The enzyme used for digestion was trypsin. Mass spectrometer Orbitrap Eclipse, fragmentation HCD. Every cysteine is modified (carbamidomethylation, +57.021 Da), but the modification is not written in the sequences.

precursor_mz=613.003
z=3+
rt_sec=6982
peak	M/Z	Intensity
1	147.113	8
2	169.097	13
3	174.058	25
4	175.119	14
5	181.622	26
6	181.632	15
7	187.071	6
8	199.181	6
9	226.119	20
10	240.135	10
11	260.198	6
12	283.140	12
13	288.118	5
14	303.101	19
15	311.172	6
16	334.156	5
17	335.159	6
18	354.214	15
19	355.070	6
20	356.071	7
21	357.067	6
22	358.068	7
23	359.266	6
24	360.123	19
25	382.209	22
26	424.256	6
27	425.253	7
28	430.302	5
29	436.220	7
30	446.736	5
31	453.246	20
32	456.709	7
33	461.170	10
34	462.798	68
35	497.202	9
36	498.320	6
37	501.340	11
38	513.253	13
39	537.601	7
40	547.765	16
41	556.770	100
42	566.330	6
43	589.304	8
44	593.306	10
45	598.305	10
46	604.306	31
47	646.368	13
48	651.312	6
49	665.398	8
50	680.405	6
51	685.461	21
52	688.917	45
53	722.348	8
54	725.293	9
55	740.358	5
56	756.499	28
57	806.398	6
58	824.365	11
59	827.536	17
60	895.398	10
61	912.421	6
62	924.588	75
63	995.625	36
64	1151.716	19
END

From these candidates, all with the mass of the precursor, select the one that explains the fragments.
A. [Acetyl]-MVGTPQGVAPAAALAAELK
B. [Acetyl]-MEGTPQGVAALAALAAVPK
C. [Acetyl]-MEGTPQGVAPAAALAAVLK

Answer: C

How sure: 0.99
Explained peaks:
y1: 147.113
int AP: 169.097
b1: 174.058
int EG: 187.071
int PQ: 226.119
int APA: 240.135
y2: 260.198
int PQG: 283.140
int EGT: 288.118
b2: 303.101
int APAA: 311.172
y3: 359.266
b3: 360.123
int PQGV: 382.209
int PAAAL: 424.256
y4: 430.302
int PQGVA: 453.246
b4: 461.170
y10(2+): 462.798
y11(2+): 498.320
y5: 501.340
y15-17(2+): 680.405
y7: 685.461
y15(2+): 688.917
b7-18: 725.293
y8: 756.499
b8-18: 824.365
y9: 827.536
b9-18: 895.398
y10: 924.588
y11: 995.625
y13: 1151.716